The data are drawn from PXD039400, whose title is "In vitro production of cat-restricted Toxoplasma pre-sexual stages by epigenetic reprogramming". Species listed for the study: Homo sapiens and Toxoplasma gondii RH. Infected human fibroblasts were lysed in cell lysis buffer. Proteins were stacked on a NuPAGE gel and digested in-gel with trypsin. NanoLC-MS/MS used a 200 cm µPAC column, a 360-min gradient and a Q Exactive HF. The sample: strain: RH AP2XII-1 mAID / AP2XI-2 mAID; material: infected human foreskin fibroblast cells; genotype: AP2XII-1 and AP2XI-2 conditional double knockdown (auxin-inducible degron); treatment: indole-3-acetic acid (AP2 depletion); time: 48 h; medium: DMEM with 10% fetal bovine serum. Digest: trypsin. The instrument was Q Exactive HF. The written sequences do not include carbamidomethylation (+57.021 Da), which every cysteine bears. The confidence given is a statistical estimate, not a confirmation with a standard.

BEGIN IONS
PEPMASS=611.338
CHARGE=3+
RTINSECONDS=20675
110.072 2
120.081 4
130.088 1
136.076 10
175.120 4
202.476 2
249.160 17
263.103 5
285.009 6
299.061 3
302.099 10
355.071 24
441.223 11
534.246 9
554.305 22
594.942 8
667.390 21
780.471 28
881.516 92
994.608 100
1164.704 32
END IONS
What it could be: {"YIFDEGLLTLLLHER": "99%"}
Modified residues: none | Chemical formula: C86H134N20O24 | From protein: Uncharacterized protein (BN1205_056300, V4Z8F4)
Marked peaks: y1 (175.12) | y3 (441.22) | y4 (554.31) | y5 (667.39) | y6 (780.47) | y7 (881.52) | y8 (994.61) | y10 (1164.70) | a2 (249.16) | int FD (263.10) | int DEG (302.10) | immonium H (110.07) | immonium F (120.08) | immonium Y (136.08)